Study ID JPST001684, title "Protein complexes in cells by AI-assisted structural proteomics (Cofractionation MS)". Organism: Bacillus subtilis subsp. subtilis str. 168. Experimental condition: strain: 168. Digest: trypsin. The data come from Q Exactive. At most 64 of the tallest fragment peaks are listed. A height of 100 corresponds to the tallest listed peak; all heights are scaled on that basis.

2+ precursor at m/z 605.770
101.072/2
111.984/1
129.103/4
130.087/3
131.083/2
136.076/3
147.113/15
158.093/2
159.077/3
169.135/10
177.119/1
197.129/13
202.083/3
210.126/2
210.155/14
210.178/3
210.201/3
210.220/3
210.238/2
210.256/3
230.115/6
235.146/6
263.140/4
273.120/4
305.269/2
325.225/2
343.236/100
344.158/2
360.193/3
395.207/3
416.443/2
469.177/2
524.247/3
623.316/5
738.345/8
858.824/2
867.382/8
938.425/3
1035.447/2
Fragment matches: y3 +YGR 395.21 | y4 +E 524.25 | y5 +V 623.32 | y6 +D 738.35 | y7 +E 867.38 | y8 +A 938.43 | b2 +AS 159.08 | b3 +N 273.12 | b4 +A 344.16 | y1-NH3 158.09 | y9-NH3 1035.45 | a2 131.08 | Imm-Y 136.08
ID: ASNAEDVEYGR
Confidence: 0.99
Could also be: n/a
Chemical formula: C49H75N15O21
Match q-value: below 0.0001
Species: Bacillus subtilis
Order not fixed by the main ion series: A1-S2, Y9-R11